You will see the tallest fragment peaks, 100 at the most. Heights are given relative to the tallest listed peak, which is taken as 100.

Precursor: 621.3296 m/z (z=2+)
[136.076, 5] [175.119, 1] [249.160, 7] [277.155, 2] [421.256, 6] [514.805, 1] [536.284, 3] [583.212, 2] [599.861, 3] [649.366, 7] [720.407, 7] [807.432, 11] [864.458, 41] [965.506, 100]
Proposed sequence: LYTGSALDFVR (confidence 0.99)
Modifications: none | Matched intensity: 97% | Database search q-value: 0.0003 | Protein: Collagen alpha-3(VI) chain (COL6A3, P12111) | Residues: 523-533 | Taxon: Homo sapiens
Ions assigned:
* 136.08 = imm. Y
* 175.12 = y1
* 249.16 = a2
* 277.16 = b2
* 421.26 = y3
* 536.28 = y4
* 649.37 = y5
* 720.41 = y6
* 807.43 = y7
* 864.46 = y8
* 965.51 = y9

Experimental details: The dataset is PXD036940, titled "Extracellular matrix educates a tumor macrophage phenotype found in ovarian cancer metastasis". The sample was obtained from Homo sapiens. Conditions of this sample: clinical group: ovarian cancer metastasis; extract: ECM enrichment, urea solubilization, trypsin digest. Protease for the digest: trypsin. Mass spectrometer used: Q Exactive.